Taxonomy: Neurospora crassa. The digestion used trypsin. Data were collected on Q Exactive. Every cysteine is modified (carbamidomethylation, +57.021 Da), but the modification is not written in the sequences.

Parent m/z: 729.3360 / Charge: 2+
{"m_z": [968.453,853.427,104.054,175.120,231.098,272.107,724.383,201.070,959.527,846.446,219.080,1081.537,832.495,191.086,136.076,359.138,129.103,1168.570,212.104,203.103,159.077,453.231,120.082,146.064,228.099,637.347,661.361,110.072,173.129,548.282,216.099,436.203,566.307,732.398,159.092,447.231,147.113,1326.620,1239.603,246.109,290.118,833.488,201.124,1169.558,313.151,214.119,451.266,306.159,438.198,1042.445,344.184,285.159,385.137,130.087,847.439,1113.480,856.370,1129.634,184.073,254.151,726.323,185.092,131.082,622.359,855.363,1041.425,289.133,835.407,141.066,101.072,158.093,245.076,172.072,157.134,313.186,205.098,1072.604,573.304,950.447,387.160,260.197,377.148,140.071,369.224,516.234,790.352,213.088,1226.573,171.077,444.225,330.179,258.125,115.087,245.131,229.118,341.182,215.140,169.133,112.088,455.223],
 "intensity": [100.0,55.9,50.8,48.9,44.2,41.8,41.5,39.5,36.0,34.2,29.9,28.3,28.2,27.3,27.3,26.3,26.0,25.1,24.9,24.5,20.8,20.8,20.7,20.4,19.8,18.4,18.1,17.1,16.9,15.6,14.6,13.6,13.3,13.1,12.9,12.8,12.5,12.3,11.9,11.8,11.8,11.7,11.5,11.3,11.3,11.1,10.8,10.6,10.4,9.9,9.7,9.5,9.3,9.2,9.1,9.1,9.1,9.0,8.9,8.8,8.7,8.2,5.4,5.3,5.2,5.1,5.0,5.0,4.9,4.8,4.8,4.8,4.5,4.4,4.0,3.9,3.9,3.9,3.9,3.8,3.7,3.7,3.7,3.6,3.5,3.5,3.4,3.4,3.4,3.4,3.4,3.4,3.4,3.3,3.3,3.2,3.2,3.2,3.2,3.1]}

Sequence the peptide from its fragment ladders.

The neutral mass is 1456.657 Da for the 2+ precursor at m/z 729.3360.

Take water plus a proton (19.018) as the start and read the y series from the C-terminus:
y1 175.120: +156.102 = R
y2 306.159: +131.039 = M
y3 453.231: +147.072 = F
y4 566.307: +113.076 = L/I
y5 637.347: +71.040 = A
y6 724.383: +87.036 = S
y7 853.427: +129.044 = E
y8 968.453: +115.026 = D
y9 1081.537: +113.084 = L/I
y10 1168.570: +87.033 = S
y11 1239.603: +71.033 = A
y12 1326.620: +87.017 = S
Subtract the last y ion from the whole peptide (MH+): 131.04 = M

Beginning at a proton (1.007), read the b ions from the N-terminus:
b2 219.080: +218.073 = a gap (could be A + M(+15.99), or M + S, in either order)
b3 290.118: +71.038 = A
b4 377.148: +87.030 = S

This spectrum was matched to MSASIDESAIFMR, which has a computed mass of 1456.669 Da. Note that the steps do not separate L from I.

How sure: 90%
Assigned peaks: M immonium = 104.054; R-NH3 immonium = 112.088; F immonium = 120.082; int. SA-CO = 131.082; int. SA-H2O = 141.066; y1-NH3 = 158.093; int. SA = 159.077; int. SI-CO = 173.129; y1 = 175.120; a2 = 191.086; b2-H2O = 201.070; int. SI = 201.124; b2 = 219.080; int. SAS-H2O = 228.099; int. ID = 229.118; int. DE = 245.076; int. SAS = 246.109; b3-H2O = 272.107; y2-NH3 = 289.133; b3 = 290.118; y2 = 306.159; b4-H2O = 359.138; b4 = 377.148; y3-NH3 = 436.203; y3 = 453.231; y4 = 566.307; y5 = 637.347; y6 = 724.383; y7-H2O = 835.407; y7 = 853.427; y8-H2O = 950.447; y8 = 968.453; y9 = 1081.537; y10 = 1168.570; y11 = 1239.603; y12 = 1326.620